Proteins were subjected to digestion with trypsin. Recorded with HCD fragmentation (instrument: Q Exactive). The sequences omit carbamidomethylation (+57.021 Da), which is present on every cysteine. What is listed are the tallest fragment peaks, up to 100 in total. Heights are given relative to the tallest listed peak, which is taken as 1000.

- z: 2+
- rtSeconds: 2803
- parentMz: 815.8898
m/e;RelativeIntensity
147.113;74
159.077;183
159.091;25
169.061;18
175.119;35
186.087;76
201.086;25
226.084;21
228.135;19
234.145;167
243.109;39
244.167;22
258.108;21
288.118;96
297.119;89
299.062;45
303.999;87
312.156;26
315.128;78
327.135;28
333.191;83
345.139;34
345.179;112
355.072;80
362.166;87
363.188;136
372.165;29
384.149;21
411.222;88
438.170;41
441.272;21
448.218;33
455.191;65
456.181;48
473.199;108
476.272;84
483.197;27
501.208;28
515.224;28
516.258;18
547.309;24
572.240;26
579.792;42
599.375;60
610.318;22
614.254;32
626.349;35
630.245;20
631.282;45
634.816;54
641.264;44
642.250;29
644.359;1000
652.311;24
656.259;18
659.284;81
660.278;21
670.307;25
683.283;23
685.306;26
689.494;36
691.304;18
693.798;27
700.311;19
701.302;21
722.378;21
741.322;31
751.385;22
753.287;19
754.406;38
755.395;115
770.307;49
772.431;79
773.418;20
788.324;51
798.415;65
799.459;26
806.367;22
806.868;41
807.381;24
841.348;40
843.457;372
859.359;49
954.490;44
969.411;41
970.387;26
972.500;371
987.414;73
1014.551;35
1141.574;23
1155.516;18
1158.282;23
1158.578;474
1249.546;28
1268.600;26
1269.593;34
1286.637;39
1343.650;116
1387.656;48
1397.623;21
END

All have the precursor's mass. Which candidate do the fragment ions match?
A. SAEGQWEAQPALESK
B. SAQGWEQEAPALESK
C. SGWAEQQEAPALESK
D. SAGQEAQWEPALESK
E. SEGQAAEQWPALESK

Choice A, SAEGQWEAQPALESK.

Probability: 99%
Explained peaks:
mz,ion
644.359,y6
1158.578,y10
843.457,y8
972.500,y9
159.077,b2
234.145,y2
363.188,y3
1343.650,y12
755.395,y7-NH3
345.179,y3-H2O
473.199,b5
288.118,b3
297.119,internal EGQ-H2O
411.222,internal PALE
476.272,y4
659.284,b6
315.128,internal EGQ
186.087,internal GQ
147.113,y1
987.414,b9
455.191,b5-H2O
634.816,y11-H2O++
788.324,b7
770.307,b7-H2O
859.359,b8
631.282,a6
954.490,y9-H2O
641.264,b6-H2O
579.792,y10++
969.411,b9-H2O
841.348,b8-H2O
1286.637,y11
754.406,y7-H2O
626.349,y6-H2O
1269.593,b12 isotope
345.139,b4
642.250,b6-NH3
372.165,internal GQW
501.208,internal EGQW
327.135,b4-H2O
515.224,internal QWEA
970.387,b9-NH3
1268.600,b12
159.091,Imm-W
201.086,internal AE
807.381,precursor-NH3++
547.309,y5
1397.623,b13
258.108,internal AEG
1155.516,b11
Further peaks fit a co-eluting peptide: NQDEESQEAPELLK, 2+, precursor 815.38. Ions: b2 243.109, y5 599.375, y7 799.459, y9 1014.551, y12 1387.656